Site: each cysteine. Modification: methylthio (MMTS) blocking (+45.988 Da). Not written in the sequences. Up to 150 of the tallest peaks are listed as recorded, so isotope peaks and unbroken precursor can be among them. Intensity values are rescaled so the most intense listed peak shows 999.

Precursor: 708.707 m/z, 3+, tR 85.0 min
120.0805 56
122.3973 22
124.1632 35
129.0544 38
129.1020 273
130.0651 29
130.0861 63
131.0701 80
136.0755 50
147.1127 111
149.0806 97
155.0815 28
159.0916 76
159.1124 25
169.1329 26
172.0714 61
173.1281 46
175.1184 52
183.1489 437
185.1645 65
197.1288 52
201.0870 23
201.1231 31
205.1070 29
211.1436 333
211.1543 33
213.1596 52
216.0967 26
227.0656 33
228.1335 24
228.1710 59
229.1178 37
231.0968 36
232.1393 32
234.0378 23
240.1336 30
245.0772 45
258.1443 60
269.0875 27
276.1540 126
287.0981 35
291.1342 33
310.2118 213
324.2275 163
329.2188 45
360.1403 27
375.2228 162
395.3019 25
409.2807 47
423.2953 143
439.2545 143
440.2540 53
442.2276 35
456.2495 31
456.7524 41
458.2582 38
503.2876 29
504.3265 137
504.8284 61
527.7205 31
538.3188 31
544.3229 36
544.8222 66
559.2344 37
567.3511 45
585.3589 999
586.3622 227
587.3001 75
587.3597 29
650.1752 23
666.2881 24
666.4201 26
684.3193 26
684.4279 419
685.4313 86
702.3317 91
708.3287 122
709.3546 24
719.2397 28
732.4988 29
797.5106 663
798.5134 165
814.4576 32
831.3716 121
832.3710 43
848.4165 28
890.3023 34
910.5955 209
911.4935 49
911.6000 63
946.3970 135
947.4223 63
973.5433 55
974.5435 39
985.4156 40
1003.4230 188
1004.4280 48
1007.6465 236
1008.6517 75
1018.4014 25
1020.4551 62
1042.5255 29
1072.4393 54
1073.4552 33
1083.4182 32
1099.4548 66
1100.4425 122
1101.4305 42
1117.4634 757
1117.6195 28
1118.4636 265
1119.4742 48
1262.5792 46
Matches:
#1 KVTEEDEDGNPLLVPLVEK (confidence 99%)
Formula: C93H154N22O34
Calculated mass: 2123.0998 Da
Explained intensity: 76%
Bond coverage: 16 of 18
Source protein: Putative rRNA methyltransferase (AXG93_1774s1070, A0A176W1Q6)
Location: 545-563
Taxon: Marchantia polymorpha
Neutral mass: 2123.099 Da
Assignments:
* 585.3589 = y5
* 1117.4634 = b10
* 797.5106 = y7
* 684.4279 = y6
* 211.1436 = b2-NH3
* 129.1020 = y1-H2O
* 1118.4636 = b10+i
* 1007.6465 = y9
* 586.3622 = y5+i
* 310.2118 = LVP internal
* 910.5955 = y8
* 1003.4230 = b9
* 798.5134 = y7+i
* 324.2275 = PLL internal
* 375.2228 = y3
* 439.2545 = PLVE internal
* 423.2953 = PLLV internal
* 504.3265 = y9²⁺
* 946.3970 = b8
* 276.1540 = y2
* 1100.4425 = b10-NH3
* 831.3716 = b7
* 147.1127 = y1
* 702.3317 = b6
* 685.4313 = y6+i
* 1008.6517 = y9+i
* 587.3001 = b5
* 1099.4548 = b10-H2O
* 185.1645 = LV-CO internal
* 130.0861 = y1-NH3
* 911.6000 = y8+i
* 504.8284 = y9²⁺+i
* 172.0714 = GN internal
* 258.1443 = y2-H2O
* 228.1710 = b2
* 440.2540 = PLVE internal+i
* 213.1596 = LV internal
* 197.1288 = VP internal
* 1119.4742 = b10+2i
* 1004.4280 = b9+i
* 409.2807 = VPLV internal
* 173.1281 = VT-CO internal
* 329.2188 = b3
* 567.3511 = y5-H2O
* 245.0772 = ED internal
* 832.3710 = b7+i
* 985.4156 = b9-H2O
* 458.2582 = b4
* 559.2344 = b10²⁺
* 229.1178 = VE internal
* 231.0968 = TE internal
* 287.0981 = DGN internal
* 227.0656 = ED-H2O internal
* 201.1231 = VT internal
* 360.1403 = TEE internal
* 684.3193 = b6-H2O
* 169.1329 = VP-CO internal
* 666.4201 = y6-H2O

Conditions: The sample is from Marchantia polymorpha. Protein cleavage by trypsin. The mass spectrometer used was Orbitrap Exploris 480, with HCD as the fragmentation method.